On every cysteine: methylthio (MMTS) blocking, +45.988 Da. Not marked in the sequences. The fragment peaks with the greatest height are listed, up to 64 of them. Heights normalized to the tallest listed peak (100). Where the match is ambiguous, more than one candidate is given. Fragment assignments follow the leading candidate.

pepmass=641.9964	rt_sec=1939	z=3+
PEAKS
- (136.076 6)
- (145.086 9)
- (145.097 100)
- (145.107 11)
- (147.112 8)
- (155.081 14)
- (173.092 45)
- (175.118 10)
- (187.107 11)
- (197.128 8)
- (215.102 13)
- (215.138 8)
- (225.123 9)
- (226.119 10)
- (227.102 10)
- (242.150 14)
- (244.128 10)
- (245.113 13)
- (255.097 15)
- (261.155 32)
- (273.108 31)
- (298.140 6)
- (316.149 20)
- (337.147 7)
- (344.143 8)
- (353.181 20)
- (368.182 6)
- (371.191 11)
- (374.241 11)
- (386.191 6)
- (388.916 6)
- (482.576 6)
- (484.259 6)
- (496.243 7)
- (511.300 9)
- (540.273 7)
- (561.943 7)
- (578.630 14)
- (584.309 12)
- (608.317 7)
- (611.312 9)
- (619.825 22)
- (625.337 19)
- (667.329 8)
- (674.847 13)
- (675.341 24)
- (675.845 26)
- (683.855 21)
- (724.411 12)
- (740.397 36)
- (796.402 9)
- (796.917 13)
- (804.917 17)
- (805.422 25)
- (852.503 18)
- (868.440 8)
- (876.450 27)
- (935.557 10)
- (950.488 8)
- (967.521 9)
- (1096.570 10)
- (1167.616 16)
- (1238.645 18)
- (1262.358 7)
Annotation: y1 147.11, y2 261.16, y3 374.24, y4 511.30, y5 625.34, y6 724.41, y7 852.50, y8 967.52, y9 1096.57, y10 1167.62, y10 2+ 584.31, y11 1238.65, y11 2+ 619.83, y12 2+ 683.86, y13 2+ 740.40, y14 2+ 804.92, y15 2+ 876.45, b2 173.09, b3 316.15, y2-NH3 244.13, y5-NH3 608.32, y11-NH3 2+ 611.31, y12-H2O 2+ 674.85, y12-NH3 2+ 675.34, y14-NH3 2+ 796.40, b2-H2O 155.08, b3-H2O 298.14, a2 145.10, int. AE(me)-CO 187.11, int. AE(me) 215.10, int. LQ 242.15, int. E(me)E-CO 245.11, int. E(me)E-H2O 255.10, int. E(me)E 273.11, int. AE(me)E 344.14, int. ELQ-H2O 353.18, int. E(me)EL-H2O 368.18, int. ELQ 371.19, int. E(me)EL 386.19, y12-NH3 2+ isotope 675.85, y14 2+ isotope 805.42
Possible identities:
1. TAE(me)ELQAAEDKVNHLNK, probability 0.90
Mods: methylation on E3
Share of listed intensity explained: 79%
Bond coverage: 15 of 16
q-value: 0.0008
Protein: Myosin heavy chain, muscle-like (LOC103512418, A0A3Q0IZQ4)
Residues: 309-325
Protein's organism: Diaphorina citri

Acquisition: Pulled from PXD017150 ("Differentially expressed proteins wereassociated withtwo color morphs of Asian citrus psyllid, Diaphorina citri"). Sample origin: Diaphorina citri. Enzyme: trypsin. Spectrometer: Q Exactive.